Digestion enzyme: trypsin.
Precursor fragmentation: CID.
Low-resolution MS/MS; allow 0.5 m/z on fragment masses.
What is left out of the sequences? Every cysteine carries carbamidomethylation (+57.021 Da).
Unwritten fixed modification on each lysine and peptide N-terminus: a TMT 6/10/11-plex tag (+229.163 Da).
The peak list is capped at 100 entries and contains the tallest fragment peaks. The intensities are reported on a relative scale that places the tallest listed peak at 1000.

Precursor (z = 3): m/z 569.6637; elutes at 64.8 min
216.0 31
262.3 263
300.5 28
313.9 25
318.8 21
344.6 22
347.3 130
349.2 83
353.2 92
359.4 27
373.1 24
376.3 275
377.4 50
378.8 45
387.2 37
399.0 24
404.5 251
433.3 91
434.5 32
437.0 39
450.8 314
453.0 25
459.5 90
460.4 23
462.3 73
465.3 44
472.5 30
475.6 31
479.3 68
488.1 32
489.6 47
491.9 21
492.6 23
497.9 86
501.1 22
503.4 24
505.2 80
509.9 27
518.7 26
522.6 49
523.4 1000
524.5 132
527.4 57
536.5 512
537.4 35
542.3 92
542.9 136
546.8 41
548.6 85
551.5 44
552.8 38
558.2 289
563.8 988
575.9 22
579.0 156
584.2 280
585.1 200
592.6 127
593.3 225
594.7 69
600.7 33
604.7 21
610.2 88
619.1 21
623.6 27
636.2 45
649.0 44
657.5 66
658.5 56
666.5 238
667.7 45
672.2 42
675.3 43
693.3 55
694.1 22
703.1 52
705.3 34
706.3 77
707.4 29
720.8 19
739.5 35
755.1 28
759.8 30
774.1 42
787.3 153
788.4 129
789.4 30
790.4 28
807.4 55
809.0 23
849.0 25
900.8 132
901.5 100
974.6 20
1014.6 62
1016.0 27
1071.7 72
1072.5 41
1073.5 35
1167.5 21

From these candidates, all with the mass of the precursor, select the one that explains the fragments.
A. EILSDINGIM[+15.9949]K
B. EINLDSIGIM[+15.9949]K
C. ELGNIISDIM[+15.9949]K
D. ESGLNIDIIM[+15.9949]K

A
The b and y ion matches total 20 for A, 14 for B, 9 for C and 12 for D.

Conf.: secure, 99%
Interpreted peaks: 262.3 = y2++ | 347.3 = y4++ | 376.3 = y1 | 377.4 = y1 isotope | 404.5 = y5++ | 450.8 = b6++ | 472.5 = b2 | 523.4 = y2 | 524.5 = y2 isotope | 536.5 = b8++ | 563.8 = precursor-H2O+++ | 593.3 = b9++ | 787.3 = b5 | 807.4 = y5 | 900.8 = b6 | 1014.6 = b7 | 1071.7 = b8 | 1072.5 = b8 isotope